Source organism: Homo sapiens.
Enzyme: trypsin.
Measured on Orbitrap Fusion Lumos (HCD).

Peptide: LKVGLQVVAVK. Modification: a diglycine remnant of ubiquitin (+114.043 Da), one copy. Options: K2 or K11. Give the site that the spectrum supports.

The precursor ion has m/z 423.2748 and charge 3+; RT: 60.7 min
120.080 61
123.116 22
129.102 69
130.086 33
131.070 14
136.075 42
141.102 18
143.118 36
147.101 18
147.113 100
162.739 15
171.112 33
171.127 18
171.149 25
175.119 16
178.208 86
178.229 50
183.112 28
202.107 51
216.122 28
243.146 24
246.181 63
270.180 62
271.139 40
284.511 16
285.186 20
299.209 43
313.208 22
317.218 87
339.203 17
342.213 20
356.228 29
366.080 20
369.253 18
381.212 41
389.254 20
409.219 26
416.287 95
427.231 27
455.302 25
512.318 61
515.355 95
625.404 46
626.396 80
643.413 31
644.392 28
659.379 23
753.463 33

The modification is assigned to K2: LK[GG]VGLQVVAVK. Putting the modification on K2 matches y1 at 147.113, y4 at 416.287 and y5 at 515.355; putting it on K11 does not.

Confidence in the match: 99%
Fragment annotation: 147.113 = y1 | 246.181 = y2 | 317.218 = y3 | 416.287 = y4 | 515.355 = y5 | 643.413 = y6 | 356.228 = b2 | 455.302 = b3 | 512.318 = b4 | 625.404 = b5 | 313.208 = b5++ | 753.463 = b6 | 129.102 = y1-H2O | 130.086 = y1-NH3 | 299.209 = y3-H2O | 339.203 = b2-NH3 | 143.118 = int. GL-CO | 171.112 = int. GL | 270.180 = int. VGL | 342.213 = int. K[GG]V